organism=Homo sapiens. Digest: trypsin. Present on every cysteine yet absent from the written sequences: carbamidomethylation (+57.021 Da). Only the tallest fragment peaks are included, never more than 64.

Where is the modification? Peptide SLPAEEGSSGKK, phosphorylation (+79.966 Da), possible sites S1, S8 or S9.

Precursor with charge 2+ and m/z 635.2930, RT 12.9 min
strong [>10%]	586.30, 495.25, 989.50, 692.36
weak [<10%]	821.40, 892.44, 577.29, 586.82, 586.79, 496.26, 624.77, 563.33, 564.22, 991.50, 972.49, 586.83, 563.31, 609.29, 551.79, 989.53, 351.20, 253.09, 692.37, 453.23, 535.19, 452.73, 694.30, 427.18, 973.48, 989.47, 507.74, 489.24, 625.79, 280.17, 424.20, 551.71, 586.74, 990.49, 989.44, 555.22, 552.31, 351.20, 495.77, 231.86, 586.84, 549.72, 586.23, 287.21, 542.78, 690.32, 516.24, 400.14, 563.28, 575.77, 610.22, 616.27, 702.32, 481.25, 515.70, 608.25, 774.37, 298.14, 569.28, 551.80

On the basis of y10++ at 495.25, y7 at 692.36 and y10 at 989.50, the site that fits is S1, not S8. S1 fits y10++ at 495.25, y7 at 692.36 and y10 at 989.50; the alternative, S9, fails to. The modification is assigned to S1: S[Phospho]LPAEEGSSGKK.

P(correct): 99%
Annotated peaks: 253.09 [a2], 280.17 [b3-H3PO4], 351.20 [b4-H3PO4], 427.18 [int. PAEE], 495.25 [y10++], 542.78 [y11-H2O++], 551.79 [y11++], 563.31 [y6], 586.30 [precursor-H3PO4++], 609.29 [b6-H3PO4], 692.36 [y7], 821.40 [y8], 892.44 [y9], 989.50 [y10]